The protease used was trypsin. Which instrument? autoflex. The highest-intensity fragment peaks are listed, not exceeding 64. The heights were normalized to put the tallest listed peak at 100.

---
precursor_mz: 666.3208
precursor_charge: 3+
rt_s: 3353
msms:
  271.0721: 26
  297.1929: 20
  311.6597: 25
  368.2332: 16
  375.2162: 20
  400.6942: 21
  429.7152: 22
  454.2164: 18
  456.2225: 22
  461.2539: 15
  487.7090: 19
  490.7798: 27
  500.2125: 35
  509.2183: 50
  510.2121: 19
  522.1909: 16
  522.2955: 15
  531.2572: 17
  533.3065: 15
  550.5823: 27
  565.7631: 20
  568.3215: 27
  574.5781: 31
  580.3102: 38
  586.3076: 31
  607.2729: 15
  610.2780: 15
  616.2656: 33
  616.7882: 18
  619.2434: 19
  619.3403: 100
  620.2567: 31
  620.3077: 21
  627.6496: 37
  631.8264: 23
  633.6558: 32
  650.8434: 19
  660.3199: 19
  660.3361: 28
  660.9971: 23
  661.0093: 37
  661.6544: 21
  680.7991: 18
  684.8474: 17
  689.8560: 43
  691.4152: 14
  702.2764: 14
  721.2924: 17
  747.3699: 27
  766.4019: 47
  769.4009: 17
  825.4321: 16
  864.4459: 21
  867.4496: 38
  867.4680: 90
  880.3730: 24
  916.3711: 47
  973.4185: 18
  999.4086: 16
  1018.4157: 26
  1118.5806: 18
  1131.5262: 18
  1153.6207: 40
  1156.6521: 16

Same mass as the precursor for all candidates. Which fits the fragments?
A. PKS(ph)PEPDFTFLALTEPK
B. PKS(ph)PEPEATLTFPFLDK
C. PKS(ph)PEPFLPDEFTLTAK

The answer is B. Matching b and y ions: 2 for A, 10 for B and 2 for C.

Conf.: near certain, 99%
Assignments:
y4	522.2955
y5	619.3403
y6	766.4019
y7	867.4680
y8(2+)	490.7798
y12(2+)	689.8560
b5	619.2434
b8	916.3711
b9(2+)	509.2183
b10(2+)	565.7631
b7-H3PO4	747.3699
b9-H2O	999.4086
b9-H2O(2+)	500.2125
b11-H2O(2+)	607.2729
precursor-H3PO4(3+)	633.6558
precursor-H2O(3+)	660.3199
internal KS(ph)PE	522.1909